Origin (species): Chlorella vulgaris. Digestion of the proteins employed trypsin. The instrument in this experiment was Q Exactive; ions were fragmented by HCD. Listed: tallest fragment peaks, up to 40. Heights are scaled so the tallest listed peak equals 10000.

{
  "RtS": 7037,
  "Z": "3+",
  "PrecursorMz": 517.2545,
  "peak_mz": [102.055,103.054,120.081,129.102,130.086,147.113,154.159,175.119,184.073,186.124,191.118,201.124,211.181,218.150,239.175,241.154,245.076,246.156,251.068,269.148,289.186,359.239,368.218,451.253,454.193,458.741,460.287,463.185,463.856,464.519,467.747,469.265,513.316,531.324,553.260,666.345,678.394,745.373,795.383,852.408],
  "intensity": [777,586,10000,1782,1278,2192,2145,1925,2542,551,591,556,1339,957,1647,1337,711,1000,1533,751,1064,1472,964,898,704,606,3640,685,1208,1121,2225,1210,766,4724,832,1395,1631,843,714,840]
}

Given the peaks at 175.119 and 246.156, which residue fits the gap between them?
The gap amounts to 71.037; the matching residue is alanine (A) at residue mass 71.037.

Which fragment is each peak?
102.06 a1, 120.08 imm. F, 175.12 y1, 245.08 b2, 246.16 y2, 359.24 y3, 454.19 b4-H2O, 460.29 y4, 513.32 y5-H2O, 531.32 y5, 553.26 b5-H2O, 678.39 y6

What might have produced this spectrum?
EDLNVDDAFATIAR
Probability correct: 99%

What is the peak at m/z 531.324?
m/z 531.324 is y5: the last 5 residues (ATIAR), charge 1+.

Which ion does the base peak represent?
The peak at m/z 120.081 comes from imm. F, that is, the immonium ion of phenylalanine.

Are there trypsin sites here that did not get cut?
No, none.

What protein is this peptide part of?
Uncharacterized protein (D9Q98_007492, A0A9D4YVU3), residues 161 to 174.